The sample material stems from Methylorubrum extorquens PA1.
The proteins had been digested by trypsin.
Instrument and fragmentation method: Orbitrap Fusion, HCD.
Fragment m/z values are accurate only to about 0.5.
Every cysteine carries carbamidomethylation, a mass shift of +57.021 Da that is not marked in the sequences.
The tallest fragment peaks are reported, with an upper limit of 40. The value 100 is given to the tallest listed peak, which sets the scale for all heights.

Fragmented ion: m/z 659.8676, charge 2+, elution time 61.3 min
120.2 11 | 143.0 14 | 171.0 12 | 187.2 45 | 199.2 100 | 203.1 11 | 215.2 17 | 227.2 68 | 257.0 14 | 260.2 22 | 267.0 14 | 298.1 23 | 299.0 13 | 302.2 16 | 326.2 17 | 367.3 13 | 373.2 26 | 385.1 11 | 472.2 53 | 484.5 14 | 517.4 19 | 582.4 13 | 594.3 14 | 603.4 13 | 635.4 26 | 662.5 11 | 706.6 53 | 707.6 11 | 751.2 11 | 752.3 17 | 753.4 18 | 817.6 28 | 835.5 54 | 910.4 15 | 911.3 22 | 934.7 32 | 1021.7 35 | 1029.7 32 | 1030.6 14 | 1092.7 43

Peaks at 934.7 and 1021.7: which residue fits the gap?
They sit 87.0 apart, and that matches serine (S) (residue mass 87.0).

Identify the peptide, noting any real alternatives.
{"LLASVEAYPDLK": 0.99}

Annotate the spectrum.
260.2: y2
472.2: y4
635.4: y5
706.6: y6
835.5: y7
934.7: y8
1021.7: y9
1092.7: y10
603.4: y11^2
227.2: b2
298.1: b3
385.1: b4
484.5: b5
817.6: y7-H2O
367.3: b4-H2O
199.2: a2
707.6: y6+i

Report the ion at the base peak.
m/z 199.2 is labelled a2, which refers to the first 2 residues (LL), charge 1+, minus CO.